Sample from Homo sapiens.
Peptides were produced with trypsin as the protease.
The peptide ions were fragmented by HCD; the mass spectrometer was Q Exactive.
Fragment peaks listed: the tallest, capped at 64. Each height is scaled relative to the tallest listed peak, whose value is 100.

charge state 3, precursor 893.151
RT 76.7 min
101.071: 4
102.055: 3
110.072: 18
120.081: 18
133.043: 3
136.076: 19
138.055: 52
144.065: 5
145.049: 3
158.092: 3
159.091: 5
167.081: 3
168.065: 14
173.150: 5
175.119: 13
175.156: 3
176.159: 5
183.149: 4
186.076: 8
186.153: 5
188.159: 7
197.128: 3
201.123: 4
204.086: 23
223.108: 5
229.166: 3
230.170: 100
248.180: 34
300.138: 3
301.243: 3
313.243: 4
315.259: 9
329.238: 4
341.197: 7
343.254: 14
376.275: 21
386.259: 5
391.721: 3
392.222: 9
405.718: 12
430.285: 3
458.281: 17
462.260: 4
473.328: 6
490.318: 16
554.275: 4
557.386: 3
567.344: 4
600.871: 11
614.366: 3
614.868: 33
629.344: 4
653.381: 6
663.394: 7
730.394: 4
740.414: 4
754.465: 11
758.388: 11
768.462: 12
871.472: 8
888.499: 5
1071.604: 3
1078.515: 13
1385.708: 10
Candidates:
  (+229.16)-LDGNEIK(+229.16)PPIPM(+15.99)ALMTC(+57.02)FR (weak)
  (+229.16)-LDGNEIK(+229.16)PPIPMALM(+15.99)TC(+57.02)FR (weak)
Too few site-determining ions to place the modification firmly.
Species: Homo sapiens
Neutral mass: 2676.431 Da
Peak assignments under the best match: 175.12: y1 | 343.25: b1 | 458.28: b2 | 629.34: b4 | 758.39: b5 | 871.47: b6 | 614.87: b7^2 | 663.39: b8^2 | 768.46: b10^2 | 158.09: y1-17 | 1078.52: y9-64 | 1385.71: y12-64 | 315.26: a1 | 430.29: a2 | 730.39: a5 | 102.06: imm(E) | 120.08: imm(F) | 133.04: imm(C(cam)) | 230.17: intact tag